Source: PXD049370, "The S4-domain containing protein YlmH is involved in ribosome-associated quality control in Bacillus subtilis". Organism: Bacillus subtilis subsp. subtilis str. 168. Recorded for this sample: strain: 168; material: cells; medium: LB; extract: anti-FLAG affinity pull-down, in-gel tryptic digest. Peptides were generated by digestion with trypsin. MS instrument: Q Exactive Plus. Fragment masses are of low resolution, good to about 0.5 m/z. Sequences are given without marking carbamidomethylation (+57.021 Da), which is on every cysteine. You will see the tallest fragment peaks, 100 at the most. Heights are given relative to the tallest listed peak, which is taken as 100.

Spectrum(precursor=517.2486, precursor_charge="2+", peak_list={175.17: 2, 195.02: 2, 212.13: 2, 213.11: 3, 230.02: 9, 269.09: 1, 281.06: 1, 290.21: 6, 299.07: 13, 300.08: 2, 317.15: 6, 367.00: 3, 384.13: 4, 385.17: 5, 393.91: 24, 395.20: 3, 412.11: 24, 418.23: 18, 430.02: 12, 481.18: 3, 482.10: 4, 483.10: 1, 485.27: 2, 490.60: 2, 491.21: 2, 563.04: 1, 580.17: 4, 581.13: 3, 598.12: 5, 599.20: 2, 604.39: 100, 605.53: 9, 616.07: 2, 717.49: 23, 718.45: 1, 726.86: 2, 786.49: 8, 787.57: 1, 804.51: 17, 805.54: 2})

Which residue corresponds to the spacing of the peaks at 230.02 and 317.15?
The match is serine (S): gap 87.13, residue mass 87.03.

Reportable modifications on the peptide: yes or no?
Nope.

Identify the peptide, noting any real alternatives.
- DNSISVQDR: almost certain

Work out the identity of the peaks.
175.17: y1, 213.11: b2-NH3, 230.02: b2, 290.21: y2, 299.07: b3-H2O, 317.15: b3, 393.91: y7-H2O++, 412.11: b4-H2O, 418.23: y3, 604.39: y5, 605.53: y5 iso1, 717.49: y6, 718.45: y6 iso1, 786.49: y7-H2O, 787.57: y7-H2O iso1, 804.51: y7, 805.54: y7 iso1

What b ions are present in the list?
b2 and b3.

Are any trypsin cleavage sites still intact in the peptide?
Zero missed sites.

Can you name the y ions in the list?
y1, y2, y3, y5, y6 and y7.

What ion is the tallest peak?
m/z 604.39 = y5; the last 5 residues (SVQDR), charge 1+.